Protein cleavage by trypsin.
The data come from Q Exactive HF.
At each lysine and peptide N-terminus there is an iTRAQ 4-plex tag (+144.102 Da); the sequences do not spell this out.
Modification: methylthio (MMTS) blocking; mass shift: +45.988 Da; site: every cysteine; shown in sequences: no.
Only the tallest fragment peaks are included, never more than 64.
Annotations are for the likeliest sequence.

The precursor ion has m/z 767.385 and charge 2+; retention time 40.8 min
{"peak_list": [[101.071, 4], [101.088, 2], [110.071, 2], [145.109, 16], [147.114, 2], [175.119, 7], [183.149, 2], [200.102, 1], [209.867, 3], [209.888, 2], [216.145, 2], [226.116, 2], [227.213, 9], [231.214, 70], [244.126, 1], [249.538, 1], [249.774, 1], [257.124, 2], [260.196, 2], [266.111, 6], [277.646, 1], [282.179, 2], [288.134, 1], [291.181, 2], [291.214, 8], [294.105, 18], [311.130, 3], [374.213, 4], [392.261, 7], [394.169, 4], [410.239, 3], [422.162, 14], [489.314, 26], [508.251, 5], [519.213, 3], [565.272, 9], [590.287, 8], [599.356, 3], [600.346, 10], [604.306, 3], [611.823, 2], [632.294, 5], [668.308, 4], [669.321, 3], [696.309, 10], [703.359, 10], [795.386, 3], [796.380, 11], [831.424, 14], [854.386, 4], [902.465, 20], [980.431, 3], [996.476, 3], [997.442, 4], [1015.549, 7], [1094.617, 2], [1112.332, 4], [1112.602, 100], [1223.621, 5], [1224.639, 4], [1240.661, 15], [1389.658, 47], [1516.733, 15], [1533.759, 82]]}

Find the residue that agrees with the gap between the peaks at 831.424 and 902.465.
Taking the difference yields 71.041, in agreement with alanine (A), residue mass 71.037.

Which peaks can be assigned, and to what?
175.119	y1
374.213	y3
590.287	y5
831.424	y7
902.465	y8
1015.549	y9
1112.602	y10
1240.661	y11
294.105	b1
422.162	b2
519.213	b3
632.294	b4
611.823	y11-H2O++
266.111	a1
394.169	a2
604.306	a4
1533.759	p
282.179	int PLA
410.239	int QPLA
101.071	imm. Q
145.109	cleaved tag

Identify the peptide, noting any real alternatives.
CQPLAQISEQAR
Match probability: 0.99

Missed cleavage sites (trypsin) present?
Zero.

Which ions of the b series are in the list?
b1, b2, b3 and b4.